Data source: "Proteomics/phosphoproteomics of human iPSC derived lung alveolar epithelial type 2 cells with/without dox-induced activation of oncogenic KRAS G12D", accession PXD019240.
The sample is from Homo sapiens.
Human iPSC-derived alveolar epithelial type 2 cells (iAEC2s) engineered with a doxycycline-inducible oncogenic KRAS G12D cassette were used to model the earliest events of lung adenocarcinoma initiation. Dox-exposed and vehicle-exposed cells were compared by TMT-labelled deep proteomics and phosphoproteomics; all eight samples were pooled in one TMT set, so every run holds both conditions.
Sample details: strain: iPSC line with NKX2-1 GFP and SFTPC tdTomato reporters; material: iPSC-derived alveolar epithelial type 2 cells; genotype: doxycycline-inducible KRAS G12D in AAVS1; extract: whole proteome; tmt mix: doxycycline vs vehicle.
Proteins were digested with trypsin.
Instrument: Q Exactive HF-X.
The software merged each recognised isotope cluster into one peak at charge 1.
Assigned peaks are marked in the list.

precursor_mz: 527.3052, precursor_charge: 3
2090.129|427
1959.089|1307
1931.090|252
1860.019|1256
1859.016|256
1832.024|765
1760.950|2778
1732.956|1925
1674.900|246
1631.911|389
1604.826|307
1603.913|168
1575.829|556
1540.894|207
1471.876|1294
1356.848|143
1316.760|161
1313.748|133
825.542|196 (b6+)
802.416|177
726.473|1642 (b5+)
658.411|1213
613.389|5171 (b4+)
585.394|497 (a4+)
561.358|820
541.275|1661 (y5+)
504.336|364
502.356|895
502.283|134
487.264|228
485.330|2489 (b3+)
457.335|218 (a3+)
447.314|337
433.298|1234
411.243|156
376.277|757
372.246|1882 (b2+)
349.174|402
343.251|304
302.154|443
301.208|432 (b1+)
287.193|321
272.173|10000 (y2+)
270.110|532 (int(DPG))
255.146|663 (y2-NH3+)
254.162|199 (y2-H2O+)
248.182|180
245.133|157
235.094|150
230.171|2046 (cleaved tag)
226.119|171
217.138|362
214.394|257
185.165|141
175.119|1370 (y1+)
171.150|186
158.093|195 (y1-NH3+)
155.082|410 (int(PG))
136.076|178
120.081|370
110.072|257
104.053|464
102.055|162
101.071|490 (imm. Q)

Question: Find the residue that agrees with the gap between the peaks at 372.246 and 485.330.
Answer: That is a gap of 113.084, so it matches leucine or isoleucine (L/I) (residue mass 113.084).

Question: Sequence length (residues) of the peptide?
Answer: The peptide has 13 residues.

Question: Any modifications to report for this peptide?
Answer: Yes. On the peptide: a TMT 6/10/11-plex tag on the N-terminus.

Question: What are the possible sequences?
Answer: (tmt)-AALQLVVDPGDPR, 99%

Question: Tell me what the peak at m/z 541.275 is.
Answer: m/z 541.275 is assigned as y5+, that is, the last 5 residues (PGDPR), charge 1+.

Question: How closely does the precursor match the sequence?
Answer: A theoretical m/z of 527.3050 puts the error at +0.3 ppm.

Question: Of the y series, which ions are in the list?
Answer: y1, y2 and y5.